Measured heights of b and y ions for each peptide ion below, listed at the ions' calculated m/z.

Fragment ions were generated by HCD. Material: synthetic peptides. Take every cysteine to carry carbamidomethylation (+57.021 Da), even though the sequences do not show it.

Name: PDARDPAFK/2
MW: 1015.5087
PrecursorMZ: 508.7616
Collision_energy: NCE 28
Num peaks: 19
147.113 20 y1
213.087 3 b2
278.130 1 b5²⁺
294.181 23 y2
326.656 1 b6²⁺
362.175 10 b7²⁺
365.218 4 y3
402.722 86 y7²⁺
435.709 4 b8²⁺
440.225 2 b4
460.235 2 y8²⁺
462.271 94 y4
555.252 100 b5
577.298 1 y5
652.305 1 b6
723.342 26 b7
804.436 5 y7
870.410 24 b8
919.463 4 y8

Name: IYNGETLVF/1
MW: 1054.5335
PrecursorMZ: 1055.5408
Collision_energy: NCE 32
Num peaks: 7
265.155 31 y2
277.155 100 b2
391.198 55 b3
448.219 41 b4
577.262 26 b5
678.309 92 b6
791.393 24 b7

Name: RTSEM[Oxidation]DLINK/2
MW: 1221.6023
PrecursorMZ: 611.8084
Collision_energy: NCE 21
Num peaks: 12
147.113 30 y1
261.156 80 y2
374.240 18 y3
425.192 5 b7²⁺
474.231 11 b4
481.734 7 b8²⁺
487.324 75 y4
736.293 96 b6
749.386 7 y6
849.377 38 b7
962.461 100 b8
1076.504 36 b9

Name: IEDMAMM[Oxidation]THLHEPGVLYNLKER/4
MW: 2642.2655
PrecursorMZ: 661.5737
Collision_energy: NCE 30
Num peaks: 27
175.119 16 y1
243.134 100 b2
304.162 7 y2
330.195 4 y5²⁺
358.161 56 b3
411.727 8 y6²⁺
432.257 9 y3
468.269 12 y7²⁺
545.341 7 y4
594.840 99 y10²⁺
651.672 8 y16³⁺
659.383 28 y5
695.352 38 y17³⁺
719.031 52 y18³⁺
727.891 13 y12²⁺
762.711 25 y19³⁺
801.054 91 y20³⁺
822.447 40 y6
844.068 33 y21³⁺
852.963 6 y14²⁺
903.487 12 y15²⁺
935.531 29 y7
977.004 13 y16²⁺
1042.524 13 y17²⁺
1078.043 16 y18²⁺
1091.621 6 y9
1188.674 31 y10

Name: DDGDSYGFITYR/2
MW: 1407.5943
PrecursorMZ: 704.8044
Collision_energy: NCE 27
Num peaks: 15
175.119 15 y1
231.061 26 b2
288.083 13 b3
338.182 6 y2
403.110 16 b4
439.230 31 y3
490.142 9 b5
552.314 26 y4
653.205 4 b6
699.382 20 y5
756.404 100 y6
919.467 45 y7
1006.499 62 y8
1121.526 12 y9
1178.548 17 y10

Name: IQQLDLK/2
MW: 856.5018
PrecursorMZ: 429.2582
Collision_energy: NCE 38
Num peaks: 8
147.113 67 y1
242.150 31 b2
260.197 100 y2
370.208 12 b3
375.224 35 y3
488.308 25 y4
616.366 12 y5
744.425 4 y6